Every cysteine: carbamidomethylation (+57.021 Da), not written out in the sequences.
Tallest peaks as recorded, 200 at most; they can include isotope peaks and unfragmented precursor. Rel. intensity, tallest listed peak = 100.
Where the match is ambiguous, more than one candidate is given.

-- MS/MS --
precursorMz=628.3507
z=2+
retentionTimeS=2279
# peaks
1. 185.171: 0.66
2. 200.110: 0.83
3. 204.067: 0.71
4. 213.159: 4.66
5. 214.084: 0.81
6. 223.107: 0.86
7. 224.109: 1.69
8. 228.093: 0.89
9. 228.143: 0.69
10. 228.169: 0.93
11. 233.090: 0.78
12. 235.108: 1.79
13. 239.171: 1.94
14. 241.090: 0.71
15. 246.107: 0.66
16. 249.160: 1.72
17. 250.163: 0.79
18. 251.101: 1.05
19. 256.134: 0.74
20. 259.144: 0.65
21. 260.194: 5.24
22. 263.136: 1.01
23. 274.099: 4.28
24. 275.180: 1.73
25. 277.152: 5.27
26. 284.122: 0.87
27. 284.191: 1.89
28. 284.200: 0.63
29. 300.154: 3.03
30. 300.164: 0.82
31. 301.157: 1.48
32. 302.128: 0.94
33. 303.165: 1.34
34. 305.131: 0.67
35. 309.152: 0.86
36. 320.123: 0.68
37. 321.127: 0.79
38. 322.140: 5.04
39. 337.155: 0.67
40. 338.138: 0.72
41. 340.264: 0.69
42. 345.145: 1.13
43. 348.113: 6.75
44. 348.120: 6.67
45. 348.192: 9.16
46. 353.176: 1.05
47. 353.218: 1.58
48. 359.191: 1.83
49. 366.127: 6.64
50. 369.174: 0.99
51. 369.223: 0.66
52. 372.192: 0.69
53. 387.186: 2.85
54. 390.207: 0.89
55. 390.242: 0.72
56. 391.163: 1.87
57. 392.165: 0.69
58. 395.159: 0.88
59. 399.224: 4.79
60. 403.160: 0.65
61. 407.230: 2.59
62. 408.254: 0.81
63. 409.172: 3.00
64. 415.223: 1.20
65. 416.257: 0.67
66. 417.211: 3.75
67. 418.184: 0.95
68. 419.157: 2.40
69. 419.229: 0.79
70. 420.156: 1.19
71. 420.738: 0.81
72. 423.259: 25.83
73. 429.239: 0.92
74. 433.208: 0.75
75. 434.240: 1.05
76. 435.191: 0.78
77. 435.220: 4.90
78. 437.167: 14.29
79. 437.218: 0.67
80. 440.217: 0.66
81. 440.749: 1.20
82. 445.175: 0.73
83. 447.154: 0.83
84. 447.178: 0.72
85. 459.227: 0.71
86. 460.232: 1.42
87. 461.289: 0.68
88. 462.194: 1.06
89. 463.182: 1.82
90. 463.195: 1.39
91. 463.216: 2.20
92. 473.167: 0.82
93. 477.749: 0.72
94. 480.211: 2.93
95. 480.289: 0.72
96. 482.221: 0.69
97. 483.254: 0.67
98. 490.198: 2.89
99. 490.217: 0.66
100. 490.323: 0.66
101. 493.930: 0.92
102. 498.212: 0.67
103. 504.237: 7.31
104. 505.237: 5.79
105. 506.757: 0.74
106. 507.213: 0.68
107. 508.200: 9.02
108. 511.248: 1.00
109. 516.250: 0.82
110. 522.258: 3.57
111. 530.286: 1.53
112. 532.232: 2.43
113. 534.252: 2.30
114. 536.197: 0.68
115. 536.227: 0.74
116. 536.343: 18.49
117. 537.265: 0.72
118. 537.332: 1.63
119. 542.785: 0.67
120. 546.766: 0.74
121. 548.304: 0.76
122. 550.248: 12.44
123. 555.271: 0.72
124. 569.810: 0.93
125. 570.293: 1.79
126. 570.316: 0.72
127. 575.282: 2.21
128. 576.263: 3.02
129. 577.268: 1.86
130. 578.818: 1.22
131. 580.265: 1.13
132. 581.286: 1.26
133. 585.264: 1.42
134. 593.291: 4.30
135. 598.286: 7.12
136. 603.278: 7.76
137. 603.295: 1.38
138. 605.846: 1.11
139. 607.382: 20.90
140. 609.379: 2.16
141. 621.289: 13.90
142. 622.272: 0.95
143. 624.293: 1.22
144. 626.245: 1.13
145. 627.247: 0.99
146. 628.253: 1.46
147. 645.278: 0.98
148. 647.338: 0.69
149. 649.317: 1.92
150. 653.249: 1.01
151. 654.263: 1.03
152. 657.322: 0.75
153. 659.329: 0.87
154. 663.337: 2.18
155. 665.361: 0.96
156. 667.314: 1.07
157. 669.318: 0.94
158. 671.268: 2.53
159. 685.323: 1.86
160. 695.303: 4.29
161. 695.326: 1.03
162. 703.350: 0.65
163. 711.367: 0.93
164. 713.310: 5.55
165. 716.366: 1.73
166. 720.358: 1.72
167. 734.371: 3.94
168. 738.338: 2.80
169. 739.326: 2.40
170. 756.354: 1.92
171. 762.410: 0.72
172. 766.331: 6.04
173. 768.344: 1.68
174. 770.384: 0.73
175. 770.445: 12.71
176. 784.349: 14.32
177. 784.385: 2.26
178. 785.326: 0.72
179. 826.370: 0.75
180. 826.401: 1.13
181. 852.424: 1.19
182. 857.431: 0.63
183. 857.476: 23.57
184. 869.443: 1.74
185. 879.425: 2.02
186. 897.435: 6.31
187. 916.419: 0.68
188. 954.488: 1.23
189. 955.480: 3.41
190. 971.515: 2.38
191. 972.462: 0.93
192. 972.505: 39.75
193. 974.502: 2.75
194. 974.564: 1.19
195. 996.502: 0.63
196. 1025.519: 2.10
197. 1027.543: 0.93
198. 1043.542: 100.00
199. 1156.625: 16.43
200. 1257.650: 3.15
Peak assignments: 260.194 = y2+ +LK, 423.259 = y3+ +Y, 536.343 = y4+ +L, 607.382 = y5+ +A, 770.445 = y6+ +Y, 857.476 = y7+ +S, 429.239 = y7++, 972.505 = y8+ +D, 1043.542 = y9+ +A, 1156.625 = y10+ +L, 578.818 = y10++, 213.159 = b2+ +VL, 284.200 = b3+ +A, 399.224 = b4+ +D, 649.317 = b6+ +SY, 720.358 = b7+ +A, 996.502 = b9+ +LY, 954.488 = y8-H2O+, 955.480 = y8-NH3+, 477.749 = y8-H2O++, 1025.519 = y9-H2O+, 569.810 = y10-H2O++, 223.107 = internal SY-CO, 235.108 = internal YA, 249.160 = internal LY-CO, 251.101 = internal SY, 277.152 = internal LY, 300.154 = internal LAD, 322.140 = internal SYA, 348.120 = internal DSY-H2O, 348.192 = internal YAL, 366.127 = internal DSY, 387.186 = internal LADS, 390.242 = internal LYL, 435.220 = internal SYAL, 437.167 = internal ADSY, 570.316 = y10-H2O++ iso1
Rank 1: VLADSYALYLK
Confidence: firm
Modifications: none; Elemental formula: C60H94N12O17; Error: +0.7 ppm; Matched intensity: 54%; From protein: Non-specific DNA-binding protein Dps/iron-binding ferritin-like antioxidant protein/ferroxidase (CCNA_02966, A0A0H3CBW7); Protein's organism: Caulobacter vibrioides; Measured neutral mass: 1254.687 Da

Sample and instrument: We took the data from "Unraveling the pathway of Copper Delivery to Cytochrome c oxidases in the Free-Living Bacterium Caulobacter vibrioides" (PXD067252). Sample species: Caulobacter vibrioides NA1000. Proteins were subjected to digestion with trypsin. Tandem mass spectra were obtained on timsTOF Pro.